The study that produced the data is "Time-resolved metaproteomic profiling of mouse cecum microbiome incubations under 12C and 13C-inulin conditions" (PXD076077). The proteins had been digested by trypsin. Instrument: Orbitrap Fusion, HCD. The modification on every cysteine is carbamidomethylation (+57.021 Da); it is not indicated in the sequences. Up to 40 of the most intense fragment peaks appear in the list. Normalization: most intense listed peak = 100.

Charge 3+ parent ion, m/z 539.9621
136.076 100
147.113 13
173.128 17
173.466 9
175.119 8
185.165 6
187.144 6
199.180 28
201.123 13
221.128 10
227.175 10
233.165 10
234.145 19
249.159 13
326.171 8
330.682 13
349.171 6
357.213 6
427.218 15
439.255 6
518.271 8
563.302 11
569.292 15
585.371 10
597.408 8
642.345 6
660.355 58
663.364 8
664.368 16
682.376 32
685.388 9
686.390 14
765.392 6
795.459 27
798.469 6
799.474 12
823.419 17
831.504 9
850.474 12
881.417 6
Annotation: 147.113 = y1 +K; 234.145 = y2 +S; 349.171 = y3 +D; 563.302 = y5 +TL; 660.355 = y6 +P; 330.682 = y6++; 823.419 = y7 +Y; 357.213 = b3 +KDL; 569.292 = b5 +PD; 682.376 = b6 +I; 795.459 = b7 +L; 642.345 = y6-H2O; 664.368 = b6-H2O; 199.180 = internal-IL-CO; 227.175 = internal-IL; 326.171 = internal-DLP; 427.218 = internal-PTLD; 439.255 = internal-LPDI; 136.076 = imm Y
Call: KDLPDILYPTLDSK
Estimated confidence: 99%
PTMs: none | Chemical formula: C74H120N16O24 | Precursor error: -1.0 ppm | Share of listed intensity explained: 67% | Bonds covered: 9 of 13 | Residues the ladder does not order: K1-L3, P4-D5, T10-L11